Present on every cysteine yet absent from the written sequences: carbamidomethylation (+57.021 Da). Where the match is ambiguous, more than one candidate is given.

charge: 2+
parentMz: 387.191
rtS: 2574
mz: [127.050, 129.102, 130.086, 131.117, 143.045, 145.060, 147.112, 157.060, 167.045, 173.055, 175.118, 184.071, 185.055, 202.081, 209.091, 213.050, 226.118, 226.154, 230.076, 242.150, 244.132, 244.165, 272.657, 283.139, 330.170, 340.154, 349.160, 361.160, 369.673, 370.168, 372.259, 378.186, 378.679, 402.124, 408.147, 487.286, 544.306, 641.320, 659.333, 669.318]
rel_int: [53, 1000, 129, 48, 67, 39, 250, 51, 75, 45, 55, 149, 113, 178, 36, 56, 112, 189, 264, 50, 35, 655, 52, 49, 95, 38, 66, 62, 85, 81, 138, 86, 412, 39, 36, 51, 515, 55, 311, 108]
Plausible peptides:
#1 NDGDKPK, 99%
PTMs: none
Formula: C31H52N10O13
Calculated monoisotopic mass: 772.3715 Da
Matched intensity: 77%
Bonds covered: 6 of 6
Protein's organism: Homo sapiens
Labelled peaks: 129.10 (y_1-H2O), 244.17 (y_2), 544.31 (y_5), 378.68 (p-NH3++), 659.33 (y_6), 230.08 (b_2), 147.11 (y_1), 226.15 (y_2-H2O), 202.08 (a_2), 372.26 (y_3), 130.09 (y_1-NH3), 330.17 (y_6++), 378.19 (p-H2O++), 213.05 (b_2-NH3), 641.32 (y_6-H2O), 272.66 (y_5++), 487.29 (y_4), 173.06 (int(DG)), 145.06 (int(DG-CO)), 402.12 (b_4)

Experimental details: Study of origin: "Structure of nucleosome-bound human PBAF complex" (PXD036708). organism=Homo sapiens. Conditions of this sample: strain: Expi293F; material: purified recombinant PBAF complex bound to acetylated nucleosome; treatment: DSS cross-linking with ADP-BeF3. Proteolysis: trypsin. Mass spectrometer Q Exactive, fragmentation HCD.